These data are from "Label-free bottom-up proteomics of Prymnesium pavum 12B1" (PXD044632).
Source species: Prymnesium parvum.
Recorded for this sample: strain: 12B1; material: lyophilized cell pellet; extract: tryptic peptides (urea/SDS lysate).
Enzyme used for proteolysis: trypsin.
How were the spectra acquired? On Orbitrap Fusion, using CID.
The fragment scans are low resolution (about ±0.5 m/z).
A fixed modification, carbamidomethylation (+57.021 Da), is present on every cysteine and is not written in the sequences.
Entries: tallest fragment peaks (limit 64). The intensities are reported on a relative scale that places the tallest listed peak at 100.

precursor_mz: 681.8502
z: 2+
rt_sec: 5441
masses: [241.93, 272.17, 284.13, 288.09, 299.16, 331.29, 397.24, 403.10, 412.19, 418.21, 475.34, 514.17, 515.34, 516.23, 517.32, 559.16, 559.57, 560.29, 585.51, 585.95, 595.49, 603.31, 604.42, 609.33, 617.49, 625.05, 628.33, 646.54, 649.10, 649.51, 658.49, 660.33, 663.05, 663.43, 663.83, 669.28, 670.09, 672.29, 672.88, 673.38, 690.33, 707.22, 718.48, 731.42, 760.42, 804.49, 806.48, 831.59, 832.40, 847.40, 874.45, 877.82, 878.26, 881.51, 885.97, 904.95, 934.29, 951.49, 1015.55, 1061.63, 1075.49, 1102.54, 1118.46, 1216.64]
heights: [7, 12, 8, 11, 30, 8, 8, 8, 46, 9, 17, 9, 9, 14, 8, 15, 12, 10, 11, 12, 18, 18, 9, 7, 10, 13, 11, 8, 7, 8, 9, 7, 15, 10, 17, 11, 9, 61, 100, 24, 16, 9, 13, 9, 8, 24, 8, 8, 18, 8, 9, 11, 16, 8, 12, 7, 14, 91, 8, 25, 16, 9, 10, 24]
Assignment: [Formyl]-NVGIFNSQGSALK [90%]
Calculated monoisotopic mass: 1361.6939 Da
Error: -5.9 ppm
Explained intensity: 43%
Cleavages seen: 9 of 12
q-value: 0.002
Species: Prymnesium parvum
Observed mass: 1361.686 Da
Order taken from the database: N1-G3, A11-L12
Assigned peaks:
  331.29 y3
  418.21 y4
  475.34 y5
  603.31 y6
  690.33 y7
  804.49 y8
  951.49 y9
  299.16 b3
  412.19 b4
  559.16 b5
  760.42 b7
  1216.64 b12
  1015.55 b10-NH3
  1075.49 a11
  672.88 precursor-H2O^2
  604.42 y6 iso1